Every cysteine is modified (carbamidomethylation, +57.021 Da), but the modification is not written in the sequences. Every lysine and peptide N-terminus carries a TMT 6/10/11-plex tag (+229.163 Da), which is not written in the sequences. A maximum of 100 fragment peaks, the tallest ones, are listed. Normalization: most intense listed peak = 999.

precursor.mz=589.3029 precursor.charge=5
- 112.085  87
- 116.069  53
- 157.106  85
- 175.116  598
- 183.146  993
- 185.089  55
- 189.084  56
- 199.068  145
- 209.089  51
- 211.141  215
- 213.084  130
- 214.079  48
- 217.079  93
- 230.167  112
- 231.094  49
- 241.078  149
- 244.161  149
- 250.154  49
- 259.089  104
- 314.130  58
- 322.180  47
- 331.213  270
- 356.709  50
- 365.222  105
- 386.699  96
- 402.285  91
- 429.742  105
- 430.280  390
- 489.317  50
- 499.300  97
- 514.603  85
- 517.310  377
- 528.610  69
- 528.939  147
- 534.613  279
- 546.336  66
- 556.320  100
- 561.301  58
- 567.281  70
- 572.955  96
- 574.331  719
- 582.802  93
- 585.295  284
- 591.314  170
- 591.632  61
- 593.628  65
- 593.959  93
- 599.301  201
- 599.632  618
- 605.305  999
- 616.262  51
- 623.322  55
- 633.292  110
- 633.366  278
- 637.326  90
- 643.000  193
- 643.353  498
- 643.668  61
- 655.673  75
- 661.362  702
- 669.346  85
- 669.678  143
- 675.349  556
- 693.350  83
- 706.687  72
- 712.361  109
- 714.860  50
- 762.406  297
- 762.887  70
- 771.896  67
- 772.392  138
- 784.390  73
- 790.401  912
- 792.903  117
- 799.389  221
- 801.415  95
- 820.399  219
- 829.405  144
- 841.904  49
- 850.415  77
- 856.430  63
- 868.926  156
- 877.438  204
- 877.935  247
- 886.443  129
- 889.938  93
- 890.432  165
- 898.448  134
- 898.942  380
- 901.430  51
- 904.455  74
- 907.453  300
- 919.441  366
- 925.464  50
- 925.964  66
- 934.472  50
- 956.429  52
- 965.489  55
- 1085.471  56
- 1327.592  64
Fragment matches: 112.085 R-17 immonium | 157.106 y1-18 | 175.116 y1 | 183.146 internal PL-28 | 185.089 internal PD-28 | 189.084 internal SE-28 | 199.068 internal SE-18 | 211.141 internal PL | 213.084 internal PD | 217.079 internal SE | 230.167 tag ion | 231.094 internal EE-28 | 241.078 internal EE-18 | 244.161 y3^2 | 259.089 internal EE | 314.130 internal PDT | 331.213 b1 | 356.709 y5-17^2 | 365.222 y5^2 | 402.285 a2 | 429.742 y6^2 | 430.280 b2 | 489.317 a3 | 499.300 b3-18 | 517.310 b3 | 534.613 y12^3 | 546.336 a4 | 556.320 b4-18 | 572.955 y13^3 | 574.331 b4 | 582.802 y9-17^2 | 591.314 y9^2 | 605.305 y14^3 | 633.292 internal PDTYR | 633.366 a5 | 643.000 y15^3 | 643.353 b5-18 | 661.362 b5 | 675.349 y16^3 | 762.406 a6 | 772.392 b6-18 | 790.401 b6 | 792.903 y12-17^2 | 801.415 y12^2 | 850.415 y13-17^2 | 898.448 y14-18^2 | 898.942 y14-17^2 | 901.430 b7-18 | 907.453 y14^2 | 919.441 b7
Interpretation: TVSGSEEPLPDTYRPPEELERRR
Assignment confidence: very strong
Modifications: only the fixed ones
Mass error: -10.7 ppm
Intensity explained: 70%
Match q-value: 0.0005
Source protein: Opalin (Opalin, Q7M750)
Protein's organism: Mus musculus
Precursor neutral mass: 2941.478 Da
Order taken from the database: T12-R14, P15-E17, L19-E20

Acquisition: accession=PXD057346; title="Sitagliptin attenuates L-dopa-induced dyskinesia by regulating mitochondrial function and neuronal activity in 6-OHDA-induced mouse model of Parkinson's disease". Species sampled: Mus musculus. Sample details: run type: fraction series; material: striatum; mixed conditions: vehicle + L-dopa and sitagliptin + L-dopa; fraction: fraction 01. The sample was digested using trypsin. Instrument: Orbitrap Exploris 240, HCD.